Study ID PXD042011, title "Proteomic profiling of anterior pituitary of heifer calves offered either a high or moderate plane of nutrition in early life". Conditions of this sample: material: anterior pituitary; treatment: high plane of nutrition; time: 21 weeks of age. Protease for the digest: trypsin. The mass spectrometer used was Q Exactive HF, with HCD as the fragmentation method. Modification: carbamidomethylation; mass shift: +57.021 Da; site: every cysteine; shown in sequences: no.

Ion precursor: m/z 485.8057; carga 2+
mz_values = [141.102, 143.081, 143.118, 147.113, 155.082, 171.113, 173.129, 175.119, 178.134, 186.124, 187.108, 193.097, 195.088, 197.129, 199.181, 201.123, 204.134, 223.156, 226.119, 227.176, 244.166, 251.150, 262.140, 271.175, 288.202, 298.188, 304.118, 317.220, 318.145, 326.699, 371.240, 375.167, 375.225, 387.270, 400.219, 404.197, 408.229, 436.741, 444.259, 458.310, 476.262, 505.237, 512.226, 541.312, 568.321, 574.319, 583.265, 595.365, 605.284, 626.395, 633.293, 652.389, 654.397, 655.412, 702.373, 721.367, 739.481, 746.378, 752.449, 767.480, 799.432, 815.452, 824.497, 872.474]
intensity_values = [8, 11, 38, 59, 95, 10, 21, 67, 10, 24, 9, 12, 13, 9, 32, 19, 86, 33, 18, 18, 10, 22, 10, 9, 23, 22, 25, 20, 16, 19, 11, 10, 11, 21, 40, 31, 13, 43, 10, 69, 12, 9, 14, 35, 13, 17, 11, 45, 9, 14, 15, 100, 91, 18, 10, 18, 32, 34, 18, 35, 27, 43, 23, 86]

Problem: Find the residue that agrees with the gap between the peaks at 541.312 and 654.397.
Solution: Gap: 113.085 | Match: leucine or isoleucine (L/I) | Residue mass: 113.084

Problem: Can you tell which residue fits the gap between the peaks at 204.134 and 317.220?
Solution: The spacing comes out at 113.086. That corresponds to leucine or isoleucine (L/I), residue mass 113.084.

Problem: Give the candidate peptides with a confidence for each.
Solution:
  RLEAALIGK (probable, 95%)

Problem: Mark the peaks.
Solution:
* 147.11 = y(1)
* 186.12 = y(2)-H2O
* 187.11 = y(2)-NH3
* 204.13 = y(2)
* 317.22 = y(3)
* 371.24 = a(3)
* 541.31 = b(5)
* 654.40 = b(6)
* 739.48 = a(7)
* 767.48 = b(7)
* 824.50 = b(8)

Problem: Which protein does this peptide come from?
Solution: Dipeptidyl peptidase 2 (DPP7, A6QNX2), residues 468 to 476.

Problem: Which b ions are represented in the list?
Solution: b5, b6, b7 and b8.